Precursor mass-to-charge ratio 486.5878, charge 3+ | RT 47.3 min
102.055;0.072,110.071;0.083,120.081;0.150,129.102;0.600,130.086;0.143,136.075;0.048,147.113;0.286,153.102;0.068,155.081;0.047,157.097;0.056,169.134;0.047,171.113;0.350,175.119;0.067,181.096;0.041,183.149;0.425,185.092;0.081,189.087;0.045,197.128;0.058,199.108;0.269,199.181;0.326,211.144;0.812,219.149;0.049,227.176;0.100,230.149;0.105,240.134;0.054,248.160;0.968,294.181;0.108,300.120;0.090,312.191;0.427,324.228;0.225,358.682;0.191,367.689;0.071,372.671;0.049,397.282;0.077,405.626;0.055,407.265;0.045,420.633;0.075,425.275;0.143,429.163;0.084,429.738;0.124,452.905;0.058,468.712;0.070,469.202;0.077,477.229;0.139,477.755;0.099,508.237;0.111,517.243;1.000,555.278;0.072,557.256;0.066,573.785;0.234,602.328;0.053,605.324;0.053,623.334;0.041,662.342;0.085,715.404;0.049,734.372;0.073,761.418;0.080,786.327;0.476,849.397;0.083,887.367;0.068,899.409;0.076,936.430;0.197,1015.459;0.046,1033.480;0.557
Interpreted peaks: y1 (147.113); y2 (248.160); y4 (477.229); y5 (605.324); y6 (734.372); y6^2 (367.689); y7 (849.397); y8 (936.430); y8^2 (468.712); y9 (1033.480); y9^2 (517.243); y10^2 (573.785); y12^3 (452.905); b2 (199.108); b3 (312.191); b4 (425.275); y1-H2O (129.102); y1-NH3 (130.086); y2-H2O (230.149); y6-H2O^2 (358.682); y9-H2O (1015.459); y9-H2O^2 (508.237); b2-H2O (181.096); b3-H2O (294.181); b4-H2O (407.265); a2 (171.113); a4 (397.282); int(PS-CO) (157.097); int(PL-CO) (183.149); int(PS) (185.092); int(LI-CO) (199.181); int(PL) (211.144); int(LI) (227.176); int(PSD) (300.120); int(PLI) (324.228); int(PSDE) (429.163); int(PSDEK) (557.256); Imm-E (102.055)
Proposed peptide: TPLIPSDEKNDTK
Confidence in the match: 99%
Precursor error: +0.4 ppm
Share of listed intensity explained: 80%
Backbone bonds with an ion: 11 of 12
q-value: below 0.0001

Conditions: Species sampled: Arabidopsis thaliana. The sample: material: seedlings; time: 8 days growth, 6 h biotin labelling; medium: liquid medium; extract: streptavidin-purified biotinylated proteins, on-bead trypsin digest. Enzyme: trypsin. Spectrometer: Q Exactive Plus.